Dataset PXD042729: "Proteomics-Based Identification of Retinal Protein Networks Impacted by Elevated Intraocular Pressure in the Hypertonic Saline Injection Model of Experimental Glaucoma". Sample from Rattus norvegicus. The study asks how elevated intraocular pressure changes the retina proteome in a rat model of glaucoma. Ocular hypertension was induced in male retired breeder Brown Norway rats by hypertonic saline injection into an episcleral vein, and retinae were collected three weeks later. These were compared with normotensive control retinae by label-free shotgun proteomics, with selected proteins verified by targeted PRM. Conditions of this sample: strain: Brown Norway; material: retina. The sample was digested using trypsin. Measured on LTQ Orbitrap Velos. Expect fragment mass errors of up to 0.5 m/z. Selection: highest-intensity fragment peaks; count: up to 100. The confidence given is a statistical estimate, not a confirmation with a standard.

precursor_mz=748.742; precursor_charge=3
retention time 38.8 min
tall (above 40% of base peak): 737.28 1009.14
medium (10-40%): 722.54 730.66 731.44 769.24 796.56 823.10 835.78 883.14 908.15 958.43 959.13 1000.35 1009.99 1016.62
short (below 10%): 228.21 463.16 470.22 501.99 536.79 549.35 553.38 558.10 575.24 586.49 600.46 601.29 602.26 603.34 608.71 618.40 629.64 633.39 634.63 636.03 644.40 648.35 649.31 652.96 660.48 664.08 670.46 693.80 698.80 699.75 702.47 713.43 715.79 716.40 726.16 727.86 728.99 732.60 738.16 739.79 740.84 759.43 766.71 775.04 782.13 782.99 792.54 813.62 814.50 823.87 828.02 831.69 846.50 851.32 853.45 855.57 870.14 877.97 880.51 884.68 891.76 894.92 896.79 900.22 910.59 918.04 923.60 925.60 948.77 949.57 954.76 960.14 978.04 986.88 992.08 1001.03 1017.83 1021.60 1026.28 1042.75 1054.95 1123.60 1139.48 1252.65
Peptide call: VKTTGIIETQFSFKDLNFR, probability 0.98
Elemental formula: C103H162N26O30
Calculated mass: 2243.1950 Da
Cleavages seen: 7 of 18
Precursor neutral mass: 2243.204 Da
Residues the ladder does not order: V1-K2, G5-I6, E8-F13, K14-D15, L16-R19
Fragment assignments:
* 549.35 = y4+
* 792.54 = y6+ +KD
* 823.10 = y13++
* 908.15 = y15++ +GI
* 958.43 = y16++ +T
* 1009.14 = y17++ +T
* 228.21 = b2+ +VK
* 600.46 = b6+
* 713.43 = b7+ +I